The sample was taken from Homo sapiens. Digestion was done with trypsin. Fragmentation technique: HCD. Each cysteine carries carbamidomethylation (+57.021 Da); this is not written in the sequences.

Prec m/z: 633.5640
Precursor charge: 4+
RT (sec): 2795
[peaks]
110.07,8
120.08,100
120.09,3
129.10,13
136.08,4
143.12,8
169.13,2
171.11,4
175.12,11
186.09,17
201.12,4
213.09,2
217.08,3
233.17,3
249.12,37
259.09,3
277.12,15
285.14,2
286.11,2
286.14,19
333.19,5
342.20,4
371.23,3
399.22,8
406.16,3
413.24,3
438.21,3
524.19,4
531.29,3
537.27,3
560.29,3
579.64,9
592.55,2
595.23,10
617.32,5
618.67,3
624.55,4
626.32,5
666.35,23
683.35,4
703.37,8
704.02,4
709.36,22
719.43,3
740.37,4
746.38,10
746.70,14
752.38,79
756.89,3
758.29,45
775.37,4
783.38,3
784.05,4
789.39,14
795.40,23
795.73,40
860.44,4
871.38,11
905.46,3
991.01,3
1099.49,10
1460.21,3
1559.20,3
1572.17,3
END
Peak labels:
F immonium 120.08
y1 175.12
a2 249.12
int. EE 259.09
b2 277.12
b3 406.16
y8++ 531.29
y13+++ 579.64
y14+++ 617.32
y15+++ 666.35
y16+++ 709.36
y17+++ 752.38
y18+++ 795.40
y18+++ iso1 795.73
y13-NH3++ 860.44
y7 905.46
Possible identities:
- FEEEFIKMRMERLQAWMTR 98%
PTMs: none | Error: -0.6 ppm | Explained intensity: 55% | Species: Homo sapiens | Order not shown by the fragments: K7-E11, L13-T18